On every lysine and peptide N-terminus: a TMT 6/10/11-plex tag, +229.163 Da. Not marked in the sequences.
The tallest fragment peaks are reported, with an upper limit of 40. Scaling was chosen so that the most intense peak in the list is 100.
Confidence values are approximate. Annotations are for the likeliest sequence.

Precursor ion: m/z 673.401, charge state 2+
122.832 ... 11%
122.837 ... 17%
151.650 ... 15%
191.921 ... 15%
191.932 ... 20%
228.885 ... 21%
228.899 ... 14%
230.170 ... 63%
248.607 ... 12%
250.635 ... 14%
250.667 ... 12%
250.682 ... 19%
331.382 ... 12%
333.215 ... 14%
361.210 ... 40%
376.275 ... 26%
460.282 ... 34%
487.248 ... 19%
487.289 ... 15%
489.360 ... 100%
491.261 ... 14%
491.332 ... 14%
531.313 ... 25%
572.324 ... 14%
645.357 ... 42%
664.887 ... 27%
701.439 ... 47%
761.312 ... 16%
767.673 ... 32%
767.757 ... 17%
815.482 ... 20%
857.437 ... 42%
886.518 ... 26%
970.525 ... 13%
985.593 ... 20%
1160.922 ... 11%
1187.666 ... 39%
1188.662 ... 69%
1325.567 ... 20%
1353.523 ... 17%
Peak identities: 376.275 (y1+) | 489.360 (y2+) | 701.439 (y4+) | 815.482 (y5+) | 886.518 (y6+) | 985.593 (y7+) | 361.210 (b1+) | 460.282 (b2+) | 531.313 (b3+) | 645.357 (b4+) | 857.437 (b6+) | 970.525 (b7+) | 333.215 (a1+) | 664.887 (precursor-NH3++) | 230.170 (tag ion)
Top hit: MVANPDIK (prob. 99%)
Mods: only the fixed ones
Molecular formula: C54[13C]8H106N12[15N]2O16S
Calculated mass: 1344.7841 Da
Explained intensity: 53%
Bonds covered: 6 of 7
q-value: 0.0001
Residues whose order the peaks leave open: P5-D6

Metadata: The material is from Lacticaseibacillus rhamnosus. Sample details: strain: BS-Pro-8 (KCTC 15876BP); material: bacterial vesicles (extracellular vesicles and cell-derived vesicles, pooled); method: TMT 6-plex, nano-LC C18, Orbitrap Exploris 480; tmt channels: extracellular vesicles and cell-derived vesicles. Digestion was done with trypsin. The data were collected using HCD fragmentation.